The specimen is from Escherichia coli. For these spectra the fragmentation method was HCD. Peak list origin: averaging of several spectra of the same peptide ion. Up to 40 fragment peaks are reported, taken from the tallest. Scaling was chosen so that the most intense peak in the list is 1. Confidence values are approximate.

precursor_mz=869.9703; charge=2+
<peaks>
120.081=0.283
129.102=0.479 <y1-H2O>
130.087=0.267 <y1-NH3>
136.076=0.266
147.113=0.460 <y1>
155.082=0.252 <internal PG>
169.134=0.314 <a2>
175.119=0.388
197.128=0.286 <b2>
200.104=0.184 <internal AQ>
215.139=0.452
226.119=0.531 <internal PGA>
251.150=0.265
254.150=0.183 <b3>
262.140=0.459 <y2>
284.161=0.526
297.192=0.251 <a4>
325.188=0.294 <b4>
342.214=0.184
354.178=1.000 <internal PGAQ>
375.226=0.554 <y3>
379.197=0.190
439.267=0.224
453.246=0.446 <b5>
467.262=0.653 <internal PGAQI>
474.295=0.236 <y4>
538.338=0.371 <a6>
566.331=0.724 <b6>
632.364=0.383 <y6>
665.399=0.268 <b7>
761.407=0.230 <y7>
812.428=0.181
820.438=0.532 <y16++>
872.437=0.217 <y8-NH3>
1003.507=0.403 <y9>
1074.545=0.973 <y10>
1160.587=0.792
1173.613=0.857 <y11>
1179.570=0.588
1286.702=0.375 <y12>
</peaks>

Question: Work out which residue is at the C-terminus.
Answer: Lysine [K].

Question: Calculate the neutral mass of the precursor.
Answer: From (m/z − 1.00728) × 2 we get 1737.926 Da.

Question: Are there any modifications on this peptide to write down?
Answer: No reportable modification.

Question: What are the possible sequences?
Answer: VPGAQIVANQEGTVLDK (prob. 99%)

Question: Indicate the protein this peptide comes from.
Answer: ABC transporter periplasmic-binding protein YphF (yphF, P77269), residues 190 to 206.

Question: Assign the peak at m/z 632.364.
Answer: m/z 632.364 = y6; the last 6 residues (GTVLDK), charge 1+.

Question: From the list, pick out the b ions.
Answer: b2, b3, b4, b5, b6 and b7.

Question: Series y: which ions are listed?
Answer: y1, y2, y3, y4, y6, y7, y9, y10, y11, y12 and y16.